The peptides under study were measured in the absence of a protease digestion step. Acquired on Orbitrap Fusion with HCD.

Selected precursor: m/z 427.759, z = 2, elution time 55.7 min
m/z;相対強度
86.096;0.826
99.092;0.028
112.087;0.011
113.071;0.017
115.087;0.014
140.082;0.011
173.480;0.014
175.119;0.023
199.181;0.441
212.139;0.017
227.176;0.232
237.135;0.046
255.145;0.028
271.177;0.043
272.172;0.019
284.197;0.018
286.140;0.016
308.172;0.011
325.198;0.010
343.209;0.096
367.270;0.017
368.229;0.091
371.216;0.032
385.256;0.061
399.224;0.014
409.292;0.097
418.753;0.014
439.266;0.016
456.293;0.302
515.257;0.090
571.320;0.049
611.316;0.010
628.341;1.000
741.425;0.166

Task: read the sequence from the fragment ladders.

The neutral mass of the precursor (m/z 427.759, 2+) is 853.503 Da.

y ladder as read from the C-terminus, with water plus a proton (19.018) as the base:
y? 385.256: +366.238 = residues not identified by this step
y? 456.293: +71.037 = A
y? 571.320: +115.027 = D
y? 628.341: +57.021 = G
y? 741.425: +113.084 = L/I
MH+ exceeds the last y ion by 113.09, corresponding to L/I

b ladder from the N-terminus, baseline proton = 1.007:
b2 227.176: +226.169 = tentatively L/I + L/I
b3 284.197: +57.021 = G
b4 399.224: +115.027 = D

These singly charged ions give only part of the sequence: LLGDA[gap 366.238]. Read L as L or I.

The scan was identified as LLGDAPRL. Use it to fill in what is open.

- PRL: calculated 366.238, observed 366.238
Its calculated mass is 853.502 Da, and the precursor gives 853.503.

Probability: 99%
Marked peaks:
86.096	immonium L/I
112.087	immonium R-NH3
199.181	a2
227.176	b2
271.177	y2-NH3
284.197	b3
286.140	internal LGD
325.198	internal APR
368.229	y3-NH3
371.216	y7^2+
385.256	y3
399.224	b4
418.753	parent-H2O^2+
439.266	y4-NH3
456.293	y4
571.320	y5
611.316	y6-NH3
628.341	y6
741.425	y7